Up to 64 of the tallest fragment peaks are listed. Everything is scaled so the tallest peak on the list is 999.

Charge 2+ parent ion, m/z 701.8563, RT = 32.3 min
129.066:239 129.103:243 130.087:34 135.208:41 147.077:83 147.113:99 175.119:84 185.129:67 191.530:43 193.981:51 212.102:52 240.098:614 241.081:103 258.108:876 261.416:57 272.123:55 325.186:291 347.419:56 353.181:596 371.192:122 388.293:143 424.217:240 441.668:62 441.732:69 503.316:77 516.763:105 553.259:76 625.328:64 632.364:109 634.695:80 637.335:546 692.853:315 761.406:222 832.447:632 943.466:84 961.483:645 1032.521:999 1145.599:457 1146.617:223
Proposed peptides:
1) EQIAEAEEDKIK	99%
PTMs: none; Calculated mass: 1401.6987 Da; Bonds covered: 10 of 11; Source protein: Secretogranin-3 (SCG3, Q8WXD2); Residues: 44-55; Species: Homo sapiens; Order not shown by the fragments: K10-I11
Fragment assignments:
129.103: y1-H2O
130.087: y1-NH3
147.113: y1
185.129: int IA
240.098: b2-H2O
241.081: b2-NH3
258.108: b2
272.123: int AEA
353.181: b3-H2O
371.192: b3
388.293: y3
424.217: b4-H2O
503.316: y4
516.763: y9++
553.259: b5-H2O
632.364: y5
637.335: y11++
692.853: precursor-H2O++
761.406: y6
832.447: y7
943.466: y8-H2O
961.483: y8
1032.521: y9
1145.599: y10

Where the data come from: The sample under study is from Homo sapiens. Fragmentation method: HCD.